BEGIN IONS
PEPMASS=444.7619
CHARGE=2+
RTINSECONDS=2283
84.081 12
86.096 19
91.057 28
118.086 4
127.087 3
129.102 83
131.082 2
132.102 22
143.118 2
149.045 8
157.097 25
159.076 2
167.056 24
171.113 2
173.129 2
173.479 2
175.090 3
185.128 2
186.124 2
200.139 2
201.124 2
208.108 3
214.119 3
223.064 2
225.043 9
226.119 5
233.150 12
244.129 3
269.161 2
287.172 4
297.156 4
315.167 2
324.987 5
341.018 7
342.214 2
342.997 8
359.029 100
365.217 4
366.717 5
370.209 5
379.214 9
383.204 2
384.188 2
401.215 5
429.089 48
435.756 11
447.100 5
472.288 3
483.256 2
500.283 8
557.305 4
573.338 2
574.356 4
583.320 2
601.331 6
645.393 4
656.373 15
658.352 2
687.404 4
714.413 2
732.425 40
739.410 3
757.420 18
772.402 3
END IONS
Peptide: GVSAKNVTL
Probability correct: 0.99
Other contenders: -
Modified residues: none; Elemental formula: C38H69N11O13; Calculated monoisotopic mass: 887.5076 Da; Mass error: +1.8 ppm; Share of listed intensity explained: 52%; Cleavages seen: 6 of 8; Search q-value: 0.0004; Protein's organism: Homo sapiens; Measured neutral mass: 887.509 Da; Order not shown by the fragments: G1-V2, K5-N6
Marked peaks: {"129.10": "a2", "732.43": "y7", "157.10": "b2", "132.10": "y1", "86.10": "immonium L/I", "757.42": "b8", "656.37": "b7", "84.08": "immonium K-17", "233.15": "y2", "435.76": "precursor-18^2+", "379.21": "b8^2+", "401.22": "int. SAKN", "370.21": "b8-18^2+", "366.72": "y7^2+", "226.12": "b3-18", "645.39": "y6", "574.36": "y5", "557.31": "b6", "287.17": "a4", "297.16": "b4-18", "739.41": "b8-18", "244.13": "b3", "214.12": "int. NV", "714.41": "y7-18", "186.12": "int. NV-28", "173.13": "int. VT-28", "315.17": "b4", "200.14": "int. AK", "201.12": "int. VT", "159.08": "int. SA", "342.21": "int. KNV", "131.08": "int. SA-28"}

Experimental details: The sample derives from Homo sapiens. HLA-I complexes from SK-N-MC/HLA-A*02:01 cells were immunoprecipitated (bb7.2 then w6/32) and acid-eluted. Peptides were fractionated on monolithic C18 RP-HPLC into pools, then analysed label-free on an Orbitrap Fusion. Sample details: run type: fraction series; strain: SK-N-MC expressing HLA-A*02:01; material: cells; health: Ewing sarcoma; treatment: interferon gamma; dose: 100 IU/mL; time: 24 h; extract: HLA class I peptides (bb7.2 immunoprecipitation); fraction: 4. Measurement was carried out with no protease digestion. Mass spectrometer Orbitrap Fusion, fragmentation HCD.